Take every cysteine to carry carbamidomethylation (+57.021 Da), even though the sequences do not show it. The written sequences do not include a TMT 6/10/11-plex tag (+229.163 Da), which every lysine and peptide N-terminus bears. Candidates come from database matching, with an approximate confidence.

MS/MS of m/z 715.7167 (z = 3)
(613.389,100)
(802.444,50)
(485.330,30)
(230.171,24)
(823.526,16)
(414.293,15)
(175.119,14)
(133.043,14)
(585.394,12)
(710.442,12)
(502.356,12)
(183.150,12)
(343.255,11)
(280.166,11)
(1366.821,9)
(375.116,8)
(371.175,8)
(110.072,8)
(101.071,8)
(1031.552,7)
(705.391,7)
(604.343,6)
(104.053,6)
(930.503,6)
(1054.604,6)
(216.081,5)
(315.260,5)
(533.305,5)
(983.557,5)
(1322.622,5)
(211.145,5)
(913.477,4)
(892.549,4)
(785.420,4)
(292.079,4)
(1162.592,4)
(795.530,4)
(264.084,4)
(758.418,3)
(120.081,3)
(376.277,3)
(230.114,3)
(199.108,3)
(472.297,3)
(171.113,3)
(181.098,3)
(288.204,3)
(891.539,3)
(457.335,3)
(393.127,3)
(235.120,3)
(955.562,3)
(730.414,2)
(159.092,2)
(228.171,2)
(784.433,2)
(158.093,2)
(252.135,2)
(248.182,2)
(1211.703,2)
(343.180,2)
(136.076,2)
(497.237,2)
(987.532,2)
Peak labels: 175.119 y1+ +R, 288.204 y2+ +L, 533.305 y5+ +SGT, 604.343 y6+ +A, 705.391 y7+ +T, 802.444 y8+ +P, 930.503 y9+ +Q, 1031.552 y10+ +T, 1162.592 y11+ +M, 1322.622 y12+ +C, 343.255 b1+ +L, 414.293 b2+ +A, 485.330 b3+ +A, 613.389 b4+ +Q, 710.442 b5+ +P, 823.526 b6+ +L, 983.557 b7+ +C, 158.093 y1-NH3+, 784.433 y8-H2O+, 785.420 y8-NH3+, 913.477 y9-NH3+, 315.260 a1+, 457.335 a3+, 585.394 a4+, 795.530 a6+, 955.562 a7+, 171.113 internal-PT-CO, 181.098 internal-PT-H2O, 183.150 internal-PL-CO, 199.108 internal-PT, 211.145 internal-PL, 230.114 internal-TQ, 264.084 internal-CM-CO, 292.079 internal-CM, 371.175 internal-PLC, 375.116 internal-CMT-H2O, 393.127 internal-CMT, 101.071 imm(Q), 104.053 imm(M), 133.043 imm(C(cam)), 230.171 whole tag
Top candidate: LAAQPLCMTQPTASGTLR
Estimated probability: 99%
Mods: only the fixed ones; Formula: C88[13C]4H158N25[15N]O28S2; Calculated mass: 2144.1285 Da; Error: -0.1 ppm; Matched intensity: 82%; Organism: Homo sapiens; Neutral mass: 2144.128 Da; Residues the ladder does not order: S14-T16

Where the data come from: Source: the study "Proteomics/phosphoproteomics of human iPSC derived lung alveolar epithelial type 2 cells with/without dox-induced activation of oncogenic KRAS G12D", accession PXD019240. organism=Homo sapiens. Experimental condition: strain: iPSC line with NKX2-1 GFP and SFTPC tdTomato reporters; material: iPSC-derived alveolar epithelial type 2 cells; genotype: doxycycline-inducible KRAS G12D in AAVS1; extract: whole proteome; tmt mix: doxycycline vs vehicle. Digestion of the proteins employed trypsin. Which instrument? Q Exactive HF-X. These are deconvoluted peaks, so an ion of higher charge, the precursor included, can appear at its 1+ m/z.